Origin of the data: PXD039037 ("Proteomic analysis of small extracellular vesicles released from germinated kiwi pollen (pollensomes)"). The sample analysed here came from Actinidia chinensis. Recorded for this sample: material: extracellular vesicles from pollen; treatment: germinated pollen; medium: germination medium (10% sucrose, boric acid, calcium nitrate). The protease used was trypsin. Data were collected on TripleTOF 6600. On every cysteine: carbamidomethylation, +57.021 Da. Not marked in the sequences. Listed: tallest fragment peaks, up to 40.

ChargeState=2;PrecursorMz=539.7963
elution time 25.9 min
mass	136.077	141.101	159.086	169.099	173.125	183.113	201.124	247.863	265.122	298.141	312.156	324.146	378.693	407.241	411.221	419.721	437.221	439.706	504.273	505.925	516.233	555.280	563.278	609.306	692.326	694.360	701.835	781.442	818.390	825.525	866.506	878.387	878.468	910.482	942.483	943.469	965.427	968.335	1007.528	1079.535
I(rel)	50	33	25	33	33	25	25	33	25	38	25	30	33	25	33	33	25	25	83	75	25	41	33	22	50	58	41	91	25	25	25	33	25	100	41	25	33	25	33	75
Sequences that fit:
#1 APELLYGSTK (0.90)
Modifications: none; Elemental formula: C49H79N11O16; Precursor error: +6.9 ppm; Matched intensity: 35%; Bonds covered: 5 of 9; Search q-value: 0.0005; Neutral mass: 1077.578 Da
Interpreted peaks: y5 555.280, y7 +LL 781.442, y8 +E 910.482, y9 +P 1007.528, y9²⁺ 504.273, b2 +AP 169.099, b3 +E 298.141, b4 +L 411.221, a2 141.101, immonium Y 136.077